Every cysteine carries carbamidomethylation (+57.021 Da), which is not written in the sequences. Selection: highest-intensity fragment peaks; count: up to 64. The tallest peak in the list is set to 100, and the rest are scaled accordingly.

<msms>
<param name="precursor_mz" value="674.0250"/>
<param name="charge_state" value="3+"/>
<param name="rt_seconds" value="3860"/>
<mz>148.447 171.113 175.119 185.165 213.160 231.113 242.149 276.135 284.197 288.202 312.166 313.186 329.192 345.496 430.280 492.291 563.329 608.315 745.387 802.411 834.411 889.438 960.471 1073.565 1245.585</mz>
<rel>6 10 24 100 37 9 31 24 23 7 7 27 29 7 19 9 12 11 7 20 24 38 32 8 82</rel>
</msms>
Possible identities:
* VLAAVAIHPNEAPEYAAAGR (90%)
Molecular formula: C90H142N26O27
Monoisotopic mass: 2019.0538 Da
Precursor error: -0.3 ppm
Explained intensity: 61%
Bond coverage: 6 of 19
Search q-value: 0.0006
Peak labels: y1 (175.12); y6 (608.32); y8 (834.41); y12 (1245.59); b2 (213.16); b3 (284.20); a2 (185.17); internal-AV (171.11); internal-AAV (242.15); internal-AAVA (313.19)
Another precursor seems to contribute: GAFLASGSLSEPGR/2 at m/z 674.85, with b3 (276.14); y3 (329.19); y7 (745.39); y8 (802.41); y9 (889.44); y10 (960.47); y11 (1073.57)

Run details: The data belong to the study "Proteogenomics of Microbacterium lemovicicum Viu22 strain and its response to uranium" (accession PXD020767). Material from Microbacterium sp. LEw-1055 was analysed. Sample conditions: strain: Viu22. Enzyme used for proteolysis: trypsin. These spectra were measured on Q Exactive HF.